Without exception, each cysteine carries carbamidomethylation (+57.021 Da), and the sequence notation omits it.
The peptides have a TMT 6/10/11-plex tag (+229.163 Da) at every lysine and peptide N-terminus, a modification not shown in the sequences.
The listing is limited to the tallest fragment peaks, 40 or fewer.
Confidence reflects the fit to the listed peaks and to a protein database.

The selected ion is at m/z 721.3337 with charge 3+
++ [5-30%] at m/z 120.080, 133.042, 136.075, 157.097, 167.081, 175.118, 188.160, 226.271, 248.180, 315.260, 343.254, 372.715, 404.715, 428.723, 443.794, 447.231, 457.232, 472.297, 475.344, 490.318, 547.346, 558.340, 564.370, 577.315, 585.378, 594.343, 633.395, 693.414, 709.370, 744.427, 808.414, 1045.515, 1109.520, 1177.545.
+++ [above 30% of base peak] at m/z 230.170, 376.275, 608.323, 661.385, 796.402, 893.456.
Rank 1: LFGNM(ox)EGDCPSDW(diox)K
Conf.: high, 90%
Modifications: oxidation on M5 and dioxidation on W13; Calculated monoisotopic mass: 2160.9862 Da; Intensity explained: 69%; Bonds covered: 11 of 13; Protein match: Transferrin receptor protein 1 (TFRC, P02786); Residues: 345-358; Taxon: Homo sapiens
Peaks accounted for: 120.080 imm. F, 133.042 imm. C(cam), 230.170 intact tag, 315.260 a1, 343.254 b1, 376.275 y1, 447.231 y5^2, 490.318 b2, 547.346 b3, 577.315 y2-NH3, 594.343 y2, 633.395 a4, 661.385 b4, 709.370 y3, 744.427 b5-CH4SO, 796.402 y4, 808.414 b5, 893.456 y5, 1045.515 b8-CH4SO, 1109.520 b8

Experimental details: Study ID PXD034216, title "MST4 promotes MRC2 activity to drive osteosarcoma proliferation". The sample analysed here came from Homo sapiens. Sample details: strain: SaOS-2; material: osteosarcoma cells; tmt mix: MST4 overexpression and empty vector control, three replicates each. The sample was digested using trypsin. The measurements used Orbitrap Fusion as the mass spectrometer and HCD for fragmentation.